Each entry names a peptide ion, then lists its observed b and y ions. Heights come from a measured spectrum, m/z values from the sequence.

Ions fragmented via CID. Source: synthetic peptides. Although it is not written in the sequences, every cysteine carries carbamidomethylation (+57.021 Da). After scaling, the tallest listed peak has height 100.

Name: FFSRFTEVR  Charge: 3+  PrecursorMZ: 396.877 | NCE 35
175.119 (int. 1) = y(1)
202.119 (int. 1) = y(3)^2+
252.642 (int. 1) = y(4)^2+
269.642 (int. 1) = b(4)^2+
274.187 (int. 4) = y(2)
295.144 (int. 9) = b(2)
326.177 (int. 1) = y(5)^2+
343.176 (int. 1) = b(5)^2+
382.176 (int. 1) = b(3)
403.230 (int. 1) = y(3)
404.227 (int. 1) = y(6)^2+
447.743 (int. 100) = y(7)^2+
458.222 (int. 1) = b(7)^2+
504.278 (int. 1) = y(4)
507.756 (int. 1) = b(8)^2+
521.277 (int. 23) = y(8)^2+
538.277 (int. 1) = b(4)
651.346 (int. 1) = y(5)
685.346 (int. 1) = b(5)
786.393 (int. 1) = b(6)
915.436 (int. 1) = b(7)

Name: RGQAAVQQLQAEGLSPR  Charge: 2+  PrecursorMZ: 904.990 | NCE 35
272.172 (int. 4) = y(2)
342.188 (int. 8) = b(3)
359.204 (int. 4) = y(3)
413.226 (int. 3) = b(4)
420.228 (int. 2) = b(8)^2+
472.288 (int. 2) = y(4)
476.770 (int. 3) = b(9)^2+
484.263 (int. 6) = b(5)
485.769 (int. 1) = y(9)^2+
529.309 (int. 92) = y(5)
540.799 (int. 1) = b(10)^2+
576.318 (int. 5) = b(11)^2+
583.331 (int. 12) = b(6)
658.352 (int. 5) = y(6)
663.362 (int. 1) = y(12)^2+
669.350 (int. 3) = b(13)^2+
711.390 (int. 16) = b(7)
725.892 (int. 1) = b(14)^2+
729.389 (int. 12) = y(7)
734.399 (int. 1) = y(14)^2+
769.408 (int. 1) = b(15)^2+
798.429 (int. 1) = y(15)^2+
817.934 (int. 1) = b(16)^2+
826.939 (int. 1) = y(16)^2+
839.448 (int. 21) = b(8)
857.448 (int. 11) = y(8)
952.532 (int. 17) = b(9)
970.532 (int. 14) = y(9)
1080.591 (int. 27) = b(10)
1098.590 (int. 12) = y(10)
1151.628 (int. 16) = b(11)
1226.649 (int. 16) = y(11)
1280.671 (int. 100) = b(12)
1325.717 (int. 11) = y(12)
1337.692 (int. 11) = b(13)
1396.754 (int. 10) = y(13)
1450.776 (int. 20) = b(14)
1467.791 (int. 8) = y(14)
1537.808 (int. 24) = b(15)
1595.850 (int. 6) = y(15)
1634.861 (int. 5) = b(16)
1652.871 (int. 25) = y(16)

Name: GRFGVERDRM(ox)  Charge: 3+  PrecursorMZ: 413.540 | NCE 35
166.053 (int. 18) = y(1)
181.103 (int. 1) = b(3)^2+
214.130 (int. 6) = b(2)
219.094 (int. 1) = y(3)^2+
259.148 (int. 4) = b(5)^2+
297.145 (int. 28) = y(4)^2+
322.154 (int. 16) = y(2)
361.198 (int. 5) = b(3)
361.666 (int. 5) = y(5)^2+
401.720 (int. 84) = b(7)^2+
418.220 (int. 6) = b(4)
437.181 (int. 7) = y(3)
439.711 (int. 7) = y(7)^2+
459.233 (int. 100) = b(8)^2+
513.245 (int. 44) = y(8)^2+
517.288 (int. 23) = b(5)
593.282 (int. 1) = y(4)
646.331 (int. 23) = b(6)
878.415 (int. 1) = y(7)
917.459 (int. 1) = b(8)

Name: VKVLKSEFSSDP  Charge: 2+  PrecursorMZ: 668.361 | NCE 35
228.171 (int. 2) = b(2)
231.098 (int. 1) = y(2)
318.130 (int. 1) = y(3)
327.239 (int. 2) = b(3)
328.229 (int. 1) = b(6)^2+
405.162 (int. 1) = y(4)
440.323 (int. 2) = b(4)
466.284 (int. 1) = b(8)^2+
505.245 (int. 1) = y(9)^2+
509.800 (int. 1) = b(9)^2+
552.230 (int. 2) = y(5)
553.316 (int. 2) = b(10)^2+
554.780 (int. 1) = y(10)^2+
568.418 (int. 3) = b(5)
610.830 (int. 100) = b(11)^2+
618.827 (int. 2) = y(11)^2+
655.450 (int. 1) = b(6)
681.273 (int. 1) = y(6)
768.305 (int. 1) = y(7)
784.493 (int. 3) = b(7)
896.400 (int. 3) = y(8)
931.561 (int. 4) = b(8)
1009.484 (int. 3) = y(9)
1018.593 (int. 2) = b(9)
1105.625 (int. 3) = b(10)
1108.552 (int. 8) = y(10)
1220.652 (int. 8) = b(11)
1236.647 (int. 1) = y(11)

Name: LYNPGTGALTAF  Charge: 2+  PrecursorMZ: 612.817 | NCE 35
166.086 (int. 1) = y(1)
237.123 (int. 11) = y(2)
277.155 (int. 14) = b(2)
338.171 (int. 15) = y(3)
391.198 (int. 53) = b(3)
451.255 (int. 23) = y(4)
488.250 (int. 6) = b(4)
522.292 (int. 35) = y(5)
545.272 (int. 8) = b(5)
579.314 (int. 37) = y(6)
646.320 (int. 33) = b(6)
680.361 (int. 11) = y(7)
703.341 (int. 7) = b(7)
737.383 (int. 4) = y(8)
774.378 (int. 22) = b(8)
834.436 (int. 100) = y(9)
887.462 (int. 25) = b(9)
948.479 (int. 3) = y(10)
988.510 (int. 23) = b(10)
1059.547 (int. 36) = b(11)
1111.542 (int. 2) = y(11)

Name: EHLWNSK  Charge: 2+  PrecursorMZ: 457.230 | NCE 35
147.113 (int. 3) = y(1)
234.145 (int. 9) = y(2)
267.109 (int. 31) = b(2)
324.179 (int. 2) = y(5)^2+
340.661 (int. 4) = b(5)^2+
348.188 (int. 31) = y(3)
380.193 (int. 23) = b(3)
384.177 (int. 2) = b(6)^2+
392.709 (int. 29) = y(6)^2+
534.267 (int. 94) = y(4)
566.272 (int. 2) = b(4)
647.351 (int. 100) = y(5)
680.315 (int. 3) = b(5)
767.347 (int. 6) = b(6)
784.410 (int. 1) = y(6)

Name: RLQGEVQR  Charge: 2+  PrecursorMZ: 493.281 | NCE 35
175.119 (int. 48) = y(1)
228.140 (int. 3) = b(4)^2+
270.192 (int. 10) = b(2)
292.661 (int. 1) = b(5)^2+
294.659 (int. 2) = y(5)^2+
303.178 (int. 6) = y(2)
342.195 (int. 6) = b(6)^2+
398.251 (int. 20) = b(3)
402.246 (int. 80) = y(3)
406.225 (int. 3) = b(7)^2+
415.230 (int. 8) = y(7)^2+
455.272 (int. 17) = b(4)
531.289 (int. 7) = y(4)
584.315 (int. 100) = b(5)
588.310 (int. 16) = y(5)
683.383 (int. 60) = b(6)
716.369 (int. 26) = y(6)
811.442 (int. 99) = b(7)
829.453 (int. 67) = y(7)

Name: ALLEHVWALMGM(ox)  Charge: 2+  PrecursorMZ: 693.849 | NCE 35
223.075 (int. 17) = y(2)
298.213 (int. 1) = b(3)
332.195 (int. 1) = b(6)^2+
354.115 (int. 48) = y(3)
427.255 (int. 1) = b(4)
460.753 (int. 1) = b(8)^2+
467.199 (int. 17) = y(4)
517.295 (int. 1) = b(9)^2+
538.236 (int. 20) = y(5)
545.246 (int. 1) = y(9)^2+
564.314 (int. 2) = b(5)
582.815 (int. 2) = b(10)^2+
601.788 (int. 3) = y(10)^2+
611.326 (int. 2) = b(11)^2+
658.331 (int. 1) = y(11)^2+
663.382 (int. 9) = b(6)
724.316 (int. 6) = y(6)
823.384 (int. 1) = y(7)
849.462 (int. 25) = b(7)
920.499 (int. 29) = b(8)
960.443 (int. 2) = y(8)
1033.583 (int. 100) = b(9)
1089.486 (int. 1) = y(9)
1164.623 (int. 56) = b(10)
1202.570 (int. 1) = y(10)
1221.645 (int. 10) = b(11)

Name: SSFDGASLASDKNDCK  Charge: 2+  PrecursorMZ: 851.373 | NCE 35
307.143 (int. 28) = y(2)
322.140 (int. 1) = b(3)
422.170 (int. 3) = y(3)
437.167 (int. 4) = b(4)
469.206 (int. 1) = y(8)^2+
494.188 (int. 3) = b(5)
536.213 (int. 18) = y(4)
565.225 (int. 3) = b(6)
569.264 (int. 5) = y(10)^2+
604.782 (int. 7) = y(11)^2+
633.293 (int. 100) = y(12)^2+
652.257 (int. 3) = b(7)
664.308 (int. 30) = y(5)
690.807 (int. 33) = y(13)^2+
698.305 (int. 1) = b(14)^2+
764.341 (int. 24) = y(14)^2+
765.341 (int. 4) = b(8)
779.335 (int. 8) = y(6)
807.857 (int. 13) = y(15)^2+
836.378 (int. 8) = b(9)
866.367 (int. 21) = y(7)
923.411 (int. 2) = b(10)
937.404 (int. 37) = y(8)
1038.438 (int. 10) = b(11)
1050.488 (int. 13) = y(9)
1137.521 (int. 23) = y(10)
1166.532 (int. 3) = b(12)
1208.558 (int. 6) = y(11)
1265.579 (int. 12) = y(12)
1280.575 (int. 3) = b(13)
1380.606 (int. 5) = y(13)
1395.602 (int. 43) = b(14)
1527.674 (int. 2) = y(14)
1555.633 (int. 2) = b(15)

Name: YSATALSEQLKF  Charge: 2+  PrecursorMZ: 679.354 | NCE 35
251.103 (int. 8) = b(2)
294.181 (int. 31) = y(2)
322.140 (int. 4) = b(3)
376.203 (int. 1) = y(6)^2+
407.265 (int. 14) = y(3)
423.187 (int. 11) = b(4)
468.263 (int. 1) = y(8)^2+
494.225 (int. 18) = b(5)
535.324 (int. 14) = y(4)
554.306 (int. 6) = y(10)^2+
596.814 (int. 35) = b(11)^2+
597.822 (int. 3) = y(11)^2+
607.309 (int. 78) = b(6)
664.366 (int. 30) = y(5)
694.341 (int. 8) = b(7)
751.398 (int. 100) = y(6)
823.383 (int. 9) = b(8)
864.483 (int. 99) = y(7)
935.520 (int. 57) = y(8)
951.442 (int. 21) = b(9)
1036.567 (int. 33) = y(9)
1064.526 (int. 94) = b(10)
1107.604 (int. 33) = y(10)
1192.621 (int. 24) = b(11)
1194.636 (int. 7) = y(11)

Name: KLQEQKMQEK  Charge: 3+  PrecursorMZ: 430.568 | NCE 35
138.581 (int. 1) = y(2)^2+
147.113 (int. 7) = y(1)
185.626 (int. 2) = b(3)^2+
202.611 (int. 1) = y(3)^2+
242.186 (int. 5) = b(2)
268.131 (int. 3) = y(4)^2+
276.155 (int. 7) = y(2)
332.178 (int. 9) = y(5)^2+
370.245 (int. 4) = b(3)
378.224 (int. 3) = b(6)^2+
396.208 (int. 18) = y(6)^2+
404.214 (int. 8) = y(3)
443.744 (int. 1) = b(7)^2+
460.729 (int. 1) = y(7)^2+
499.287 (int. 26) = b(4)
507.774 (int. 7) = b(8)^2+
524.758 (int. 28) = y(8)^2+
535.254 (int. 28) = y(4)
572.295 (int. 17) = b(9)^2+
581.300 (int. 100) = y(9)^2+
627.346 (int. 9) = b(5)
663.349 (int. 4) = y(5)
755.441 (int. 7) = b(6)
791.408 (int. 1) = y(6)
886.482 (int. 3) = b(7)
920.451 (int. 2) = y(7)